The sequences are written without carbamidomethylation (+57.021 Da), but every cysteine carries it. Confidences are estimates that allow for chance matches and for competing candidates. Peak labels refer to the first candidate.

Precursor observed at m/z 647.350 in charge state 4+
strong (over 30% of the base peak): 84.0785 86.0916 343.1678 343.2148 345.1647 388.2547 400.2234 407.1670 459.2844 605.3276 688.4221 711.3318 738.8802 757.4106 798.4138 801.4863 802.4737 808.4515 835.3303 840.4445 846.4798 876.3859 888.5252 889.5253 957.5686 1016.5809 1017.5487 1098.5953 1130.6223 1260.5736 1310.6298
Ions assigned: 388.25 y3 | 459.28 y4 | 801.49 y7 | 888.53 y8 | 1016.58 y9 | 798.41 b8-H2O | 400.22 AVQT internal
Putative peptide: TKEEVAGTLEAVQTIQSITQALQK (weak, 60%)
Neutral mass: 2585.371 Da

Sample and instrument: Species of origin: Homo sapiens. Protease: trypsin. The mass spectrometer used for acquisition was TripleTOF 5600.